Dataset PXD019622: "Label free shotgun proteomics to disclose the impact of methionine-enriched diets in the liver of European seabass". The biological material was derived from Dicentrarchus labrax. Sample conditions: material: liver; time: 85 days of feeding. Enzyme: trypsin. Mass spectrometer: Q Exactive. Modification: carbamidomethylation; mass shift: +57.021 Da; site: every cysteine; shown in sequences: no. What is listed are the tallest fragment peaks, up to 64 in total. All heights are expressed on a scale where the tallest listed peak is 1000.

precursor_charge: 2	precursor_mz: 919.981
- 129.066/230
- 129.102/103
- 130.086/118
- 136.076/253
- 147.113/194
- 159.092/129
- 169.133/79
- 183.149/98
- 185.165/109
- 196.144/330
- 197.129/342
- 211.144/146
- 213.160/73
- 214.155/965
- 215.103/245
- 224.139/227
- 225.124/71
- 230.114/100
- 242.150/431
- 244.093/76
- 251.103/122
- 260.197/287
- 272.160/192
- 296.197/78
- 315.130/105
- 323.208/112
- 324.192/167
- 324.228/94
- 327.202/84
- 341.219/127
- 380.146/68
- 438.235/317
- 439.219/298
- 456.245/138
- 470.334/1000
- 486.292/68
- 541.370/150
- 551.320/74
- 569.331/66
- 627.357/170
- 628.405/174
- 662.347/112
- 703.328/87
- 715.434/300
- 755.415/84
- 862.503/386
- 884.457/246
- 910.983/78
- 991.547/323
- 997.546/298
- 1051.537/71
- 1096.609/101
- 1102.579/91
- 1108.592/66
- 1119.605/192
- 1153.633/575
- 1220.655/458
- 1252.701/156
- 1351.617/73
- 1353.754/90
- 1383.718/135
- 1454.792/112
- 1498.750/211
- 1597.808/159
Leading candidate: QIVDYTQEFSSAPLLK 0.99
Calculated monoisotopic mass: 1837.9462 Da | Explained intensity: 68% | Backbone bonds with an ion: 13 of 15 | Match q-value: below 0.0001 | Protein: Cytochrome P450 4V2 (LOC127354052, A0A8C4INV9) | Precursor neutral mass: 1837.947 Da | Order not fixed by the main ion series: Q1-I2, P13-L14
Annotation: 147.11 y1, 260.20 y2, 470.33 y4, 541.37 y5, 628.41 y6, 715.43 y7, 862.50 y8, 991.55 y9, 1119.61 y10, 1220.66 y11, 1383.72 y12, 1498.75 y13, 1597.81 y14, 242.15 b2, 341.22 b3, 456.25 b4, 129.10 y1-H2O, 130.09 y1-NH3, 1102.58 y10-NH3, 224.14 b2-H2O, 225.12 b2-NH3, 323.21 b3-H2O, 324.19 b3-NH3, 438.24 b4-H2O, 439.22 b4-NH3, 703.33 b6-NH3, 1351.62 b12-H2O, 214.16 a2, 910.98 parent-H2O²⁺, 183.15 internal PL-CO, 185.17 internal IV-CO, 211.14 internal PL, 213.16 internal IV, 215.10 internal VD, 230.11 internal TQ, 324.23 internal PLL, 380.15 internal DYT, 136.08 imm Y